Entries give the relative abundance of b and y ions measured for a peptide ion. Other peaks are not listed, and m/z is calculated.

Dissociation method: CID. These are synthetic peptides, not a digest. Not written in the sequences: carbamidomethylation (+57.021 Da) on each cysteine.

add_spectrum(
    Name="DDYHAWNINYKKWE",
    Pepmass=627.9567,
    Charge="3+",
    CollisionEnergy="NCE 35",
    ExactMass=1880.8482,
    masses=np.array([231.061, 266.095, 334.140, 377.200, 394.124, 394.654, 434.222, 451.675, 462.235, 490.764, 508.217, 531.183, 547.785, 565.239, 590.330, 602.221, 640.825, 646.770, 676.343, 710.818, 744.873, 753.393, 774.865, 788.300, 826.404, 867.436, 902.343, 980.520, 1015.427, 1094.563, 1129.470, 1280.642, 1292.533, 1351.679, 1420.628]),
    heights=np.array([0.04, 0.01, 0.12, 0.08, 0.06, 0.06, 0.14, 0.09, 0.11, 0.15, 0.12, 0.33, 0.23, 0.08, 0.24, 0.27, 0.33, 0.11, 1.00, 0.05, 0.51, 0.37, 0.13, 0.22, 0.20, 0.57, 0.32, 0.05, 0.12, 0.05, 0.04, 0.02, 0.01, 0.01, 0.01]),
    label=["b2", "b4++", "y2", "y5++", "b3", "b6++", "y6++", "b7++", "y3", "y7++", "b8++", "b4", "y8++", "b9++", "y4", "b5", "y9++", "b10++", "y10++", "b11++", "y11++", "y5", "b12++", "b6", "y12++", "y6", "b7", "y7", "b8", "y8", "b9", "y9", "b10", "y10", "b11"]
)